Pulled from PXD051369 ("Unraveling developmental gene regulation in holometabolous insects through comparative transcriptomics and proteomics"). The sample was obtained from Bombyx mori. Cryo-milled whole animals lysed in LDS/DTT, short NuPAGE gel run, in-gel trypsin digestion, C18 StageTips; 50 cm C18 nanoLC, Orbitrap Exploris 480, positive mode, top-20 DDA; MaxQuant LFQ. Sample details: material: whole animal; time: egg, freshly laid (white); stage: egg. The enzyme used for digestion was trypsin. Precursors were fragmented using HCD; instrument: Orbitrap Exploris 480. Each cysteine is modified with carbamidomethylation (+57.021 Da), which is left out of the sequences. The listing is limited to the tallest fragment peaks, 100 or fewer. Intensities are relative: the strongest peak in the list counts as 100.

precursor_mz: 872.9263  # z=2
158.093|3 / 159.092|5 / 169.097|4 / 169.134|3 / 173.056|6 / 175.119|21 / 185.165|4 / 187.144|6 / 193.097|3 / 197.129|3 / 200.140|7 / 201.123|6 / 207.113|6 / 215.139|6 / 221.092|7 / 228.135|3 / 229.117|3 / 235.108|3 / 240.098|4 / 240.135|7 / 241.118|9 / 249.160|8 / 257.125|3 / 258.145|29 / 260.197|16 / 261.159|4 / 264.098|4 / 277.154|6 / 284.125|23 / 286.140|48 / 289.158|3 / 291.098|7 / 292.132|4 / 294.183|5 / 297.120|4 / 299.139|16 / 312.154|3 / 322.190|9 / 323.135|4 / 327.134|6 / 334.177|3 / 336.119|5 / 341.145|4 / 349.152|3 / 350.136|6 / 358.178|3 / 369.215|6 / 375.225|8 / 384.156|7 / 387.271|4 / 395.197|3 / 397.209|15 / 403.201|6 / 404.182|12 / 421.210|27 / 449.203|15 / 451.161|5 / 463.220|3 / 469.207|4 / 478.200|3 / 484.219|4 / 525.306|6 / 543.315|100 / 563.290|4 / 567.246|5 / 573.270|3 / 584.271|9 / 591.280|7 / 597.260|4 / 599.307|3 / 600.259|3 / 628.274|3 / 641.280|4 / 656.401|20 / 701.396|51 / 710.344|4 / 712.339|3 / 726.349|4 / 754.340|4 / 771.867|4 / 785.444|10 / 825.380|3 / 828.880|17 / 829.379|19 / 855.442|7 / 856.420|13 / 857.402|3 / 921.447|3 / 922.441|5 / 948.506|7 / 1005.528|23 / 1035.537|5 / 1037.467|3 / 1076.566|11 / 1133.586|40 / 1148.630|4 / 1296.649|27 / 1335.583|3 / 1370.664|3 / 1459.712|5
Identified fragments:
543.315	y(5)
286.140	b(3)
1133.586	y(11)
258.145	a(3)
1296.649	y(12)
421.210	a(4)
1005.528	y(9)
284.125	internal PAD
656.401	y(6)
260.197	y(2)
299.139	internal YY-28
397.209	internal LPAD
449.203	b(4)
1076.566	y(10)
785.444	y(7)
249.160	internal LY-28
375.225	y(3)
384.156	internal YYG
948.506	y(8)
221.092	internal YG
350.136	internal GYE
201.123	internal DL-28
525.306	y(5)-18
277.154	internal LY
327.134	internal YY
173.056	b(2)
1459.712	y(13)
169.097	internal PA
292.132	internal YGA
463.220	internal GYEL
193.097	internal YG-28
229.117	internal DL
334.177	internal GLY
349.152	internal YGAG
Assignment: N(+0.98)GLYYGAGYELPADLK
Probability correct: 98%
Mods: deamidation on N1 | Theoretical neutral mass: 1743.8356 Da | Precursor mass error: +1.4 ppm | Matched intensity: 57% | Backbone bonds with an ion: 12 of 15 | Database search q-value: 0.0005 | Stretches of unproven order: N1-G2, P12-A13, L15-K16